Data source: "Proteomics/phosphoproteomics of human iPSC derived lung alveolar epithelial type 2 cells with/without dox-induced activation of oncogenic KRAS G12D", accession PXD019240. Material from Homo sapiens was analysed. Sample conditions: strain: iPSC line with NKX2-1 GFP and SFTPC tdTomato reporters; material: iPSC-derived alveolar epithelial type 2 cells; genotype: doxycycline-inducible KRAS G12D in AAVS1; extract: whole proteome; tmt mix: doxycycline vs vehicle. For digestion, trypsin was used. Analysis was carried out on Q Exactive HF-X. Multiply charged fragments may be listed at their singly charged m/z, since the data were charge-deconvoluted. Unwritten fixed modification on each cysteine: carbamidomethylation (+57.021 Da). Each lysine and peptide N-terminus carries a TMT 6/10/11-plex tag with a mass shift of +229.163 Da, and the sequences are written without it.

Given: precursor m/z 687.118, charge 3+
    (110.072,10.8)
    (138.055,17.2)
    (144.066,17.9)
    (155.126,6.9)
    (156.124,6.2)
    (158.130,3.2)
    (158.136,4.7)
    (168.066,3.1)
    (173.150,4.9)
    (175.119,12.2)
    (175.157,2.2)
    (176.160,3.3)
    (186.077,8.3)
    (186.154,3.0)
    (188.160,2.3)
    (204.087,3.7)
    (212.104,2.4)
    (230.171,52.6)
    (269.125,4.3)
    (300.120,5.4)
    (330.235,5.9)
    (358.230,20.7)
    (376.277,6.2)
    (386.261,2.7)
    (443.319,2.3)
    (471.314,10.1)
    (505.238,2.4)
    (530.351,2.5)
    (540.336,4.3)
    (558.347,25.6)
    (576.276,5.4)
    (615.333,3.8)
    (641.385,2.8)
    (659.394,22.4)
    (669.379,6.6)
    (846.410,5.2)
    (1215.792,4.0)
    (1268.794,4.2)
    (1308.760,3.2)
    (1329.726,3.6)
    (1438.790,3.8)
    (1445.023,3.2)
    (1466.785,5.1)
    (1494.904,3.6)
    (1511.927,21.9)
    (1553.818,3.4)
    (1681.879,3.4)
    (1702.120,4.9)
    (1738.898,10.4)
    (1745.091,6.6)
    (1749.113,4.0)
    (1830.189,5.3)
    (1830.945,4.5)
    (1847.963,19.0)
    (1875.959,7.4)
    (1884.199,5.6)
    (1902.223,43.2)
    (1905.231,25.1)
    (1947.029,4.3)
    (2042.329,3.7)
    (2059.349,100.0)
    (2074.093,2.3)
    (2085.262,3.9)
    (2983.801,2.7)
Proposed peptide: QQELIQKKK - probable
Modifications: only the fixed ones
Monoisotopic mass: 2058.3336 Da
Share of listed intensity explained: 32%
Bond coverage: 3 of 8
Taxon: Homo sapiens
Neutral mass: 2058.332 Da
Stretches of unproven order: Q2-E3, L4-K8
Ions assigned: cleaved tag 230.171, a1 330.235, b1 358.230, y1 376.277, b3 615.333, y6 1445.023, y8 1702.120, precursor 2059.349